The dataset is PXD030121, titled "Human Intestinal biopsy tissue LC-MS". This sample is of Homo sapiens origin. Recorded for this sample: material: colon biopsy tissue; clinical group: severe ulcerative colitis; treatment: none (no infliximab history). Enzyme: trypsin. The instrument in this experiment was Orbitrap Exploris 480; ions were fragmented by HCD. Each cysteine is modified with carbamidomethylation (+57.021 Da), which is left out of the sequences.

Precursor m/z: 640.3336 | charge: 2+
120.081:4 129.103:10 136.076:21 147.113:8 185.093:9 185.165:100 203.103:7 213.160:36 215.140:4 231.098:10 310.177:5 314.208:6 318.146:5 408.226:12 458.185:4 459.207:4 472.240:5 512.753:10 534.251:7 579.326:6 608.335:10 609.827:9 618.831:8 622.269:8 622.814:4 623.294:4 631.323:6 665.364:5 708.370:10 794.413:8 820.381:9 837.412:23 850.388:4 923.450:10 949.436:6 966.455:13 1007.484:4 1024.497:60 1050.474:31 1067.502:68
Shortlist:
* VITEEEK(carb)NFK: 0.90
PTMs: carbamylation on K7
Chemical formula: C56H90N14O20
Precursor mass error: +5.5 ppm
Intensity explained: 66%
Bond coverage: 7 of 9
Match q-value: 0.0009
Organism: Homo sapiens
Observed mass: 1278.653 Da
Fragment annotation: 185.17 (a2); 1067.50 (y8); 213.16 (b2); 1050.47 (y8-NH3); 837.41 (y6); 966.46 (y7); 408.23 (y3); 231.10 (internal-TE); 129.10 (y1-H2O); 708.37 (y5); 820.38 (y6-NH3); 147.11 (y1); 203.10 (internal-TE-CO); 534.25 (y8(2+)); 579.33 (y4); 631.32 (precursor-H2O(2+)); 314.21 (b3); 949.44 (y7-NH3); 120.08 (immonium F); 215.14 (internal-IT)